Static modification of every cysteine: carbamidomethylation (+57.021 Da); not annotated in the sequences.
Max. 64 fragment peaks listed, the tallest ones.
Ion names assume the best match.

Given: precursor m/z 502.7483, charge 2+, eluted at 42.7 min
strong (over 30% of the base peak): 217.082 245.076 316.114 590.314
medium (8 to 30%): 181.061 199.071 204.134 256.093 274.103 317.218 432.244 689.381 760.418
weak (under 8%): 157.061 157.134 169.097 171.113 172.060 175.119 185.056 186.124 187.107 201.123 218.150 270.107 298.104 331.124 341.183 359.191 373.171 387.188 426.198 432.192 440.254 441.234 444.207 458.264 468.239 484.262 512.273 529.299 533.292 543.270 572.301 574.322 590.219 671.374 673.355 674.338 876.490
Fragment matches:
204.134  y2
317.218  y3
432.244  y4
533.292  y5
590.314  y6
689.381  y7
760.418  y8
245.076  b2
316.114  b3
186.124  y2-H2O
187.107  y2-NH3
572.301  y6-H2O
671.374  y7-H2O
298.104  b3-H2O
217.082  a2
171.113  int. AV
256.093  int. GTD-H2O
274.103  int. GTD
373.171  int. VGTD
387.188  int. GTDL
Possible sequences: {"DEAVGTDLGK": "99%"}
Modified residues: none; Calculated monoisotopic mass: 1003.4822 Da; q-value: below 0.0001; Source protein: Resistance-Nodulation-Cell Division (RND) multidrug efflux membrane fusion protein MexE (mexE, Q9I0Y9); Protein's organism: Pseudomonas aeruginosa; Observed mass: 1003.482 Da; Order not fixed by the main ion series: D1-E2, G9-K10

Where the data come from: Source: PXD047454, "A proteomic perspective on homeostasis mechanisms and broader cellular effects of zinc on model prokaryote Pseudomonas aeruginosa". The sample comes from Pseudomonas aeruginosa PAO1. Sample conditions: material: cells; medium: M9 minimal medium; time: 16 h (mid-log phase). Digestion of the proteins employed trypsin. Acquisition was done on Q Exactive.